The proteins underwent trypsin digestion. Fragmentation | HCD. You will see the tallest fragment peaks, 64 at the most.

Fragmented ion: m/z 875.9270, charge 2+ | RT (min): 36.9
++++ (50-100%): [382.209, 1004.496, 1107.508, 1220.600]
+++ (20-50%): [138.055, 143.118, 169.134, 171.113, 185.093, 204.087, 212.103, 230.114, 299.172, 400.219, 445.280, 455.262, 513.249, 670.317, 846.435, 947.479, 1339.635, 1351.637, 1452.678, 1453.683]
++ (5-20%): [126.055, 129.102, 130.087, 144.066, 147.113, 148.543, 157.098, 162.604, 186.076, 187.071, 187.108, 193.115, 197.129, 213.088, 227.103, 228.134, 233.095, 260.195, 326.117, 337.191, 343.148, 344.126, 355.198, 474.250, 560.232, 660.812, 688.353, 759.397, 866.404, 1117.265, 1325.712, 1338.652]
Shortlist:
1. AVQTMLCGTSANENAIK (confident)
Monoisotopic mass: 1749.8390 Da; Precursor mass error: +0.3 ppm; Intensity explained: 65%; Bond coverage: 13 of 16; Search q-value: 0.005
Ions assigned: y1-H2O 129.102; y1-NH3 130.087; a2 143.118; y1 147.113; b2 171.113; int(QT-H2O) 212.103; int(VQ) 228.134; int(QT) 230.114; int(TM) 233.095; y2 260.195; b3 299.172; b4-H2O 382.209; b4 400.219; y4 445.280; y9^2 474.250; b5-H2O 513.249; y6 688.353; y7 759.397; y8 846.435; y9 947.479; y10 1004.496; y11 1107.508; y12 1220.600; y13 1351.637; y14 1452.678; y14 13C 1453.683